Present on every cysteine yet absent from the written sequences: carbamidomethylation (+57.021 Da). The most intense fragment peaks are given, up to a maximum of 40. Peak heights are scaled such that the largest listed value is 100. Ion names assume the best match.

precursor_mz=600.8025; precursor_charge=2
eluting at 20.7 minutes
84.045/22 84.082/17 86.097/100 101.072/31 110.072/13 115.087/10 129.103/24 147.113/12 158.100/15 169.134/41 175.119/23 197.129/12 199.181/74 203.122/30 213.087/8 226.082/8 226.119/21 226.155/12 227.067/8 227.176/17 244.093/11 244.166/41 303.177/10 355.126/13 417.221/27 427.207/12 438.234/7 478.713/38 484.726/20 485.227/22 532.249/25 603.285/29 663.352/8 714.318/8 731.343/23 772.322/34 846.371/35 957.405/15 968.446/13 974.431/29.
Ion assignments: 175.119: y1, 303.177: y2, 417.221: y3, 532.249: y4, 603.285: y5, 731.343: y6, 846.371: y7, 974.431: y8, 227.176: b2, 714.318: y6-NH3, 957.405: y8-NH3, 478.713: y8-H2O++, 199.181: a2, 244.093: internal QD, 84.045: Q-NH3 immonium, 86.097: L/I immonium, 101.072: Q immonium
Peptide call: LIQDQADNQR, 99%
Modified residues: none; Formula: C48H81N17O19; Precursor mass error: +0.8 ppm; Explained intensity: 56%; Bonds covered: 8 of 9; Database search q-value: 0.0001; From protein: Eukaryotic translation initiation factor 4 gamma 1 (EIF4G1, A0A671XZG8); Measured neutral mass: 1199.590 Da; Order taken from the database: none

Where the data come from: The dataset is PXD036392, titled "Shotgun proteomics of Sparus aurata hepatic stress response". Derived from Sparus aurata. Sample conditions: material: liver; trial: overcrowding; time: 54 days. The digesting enzyme was trypsin. Acquired on Q Exactive.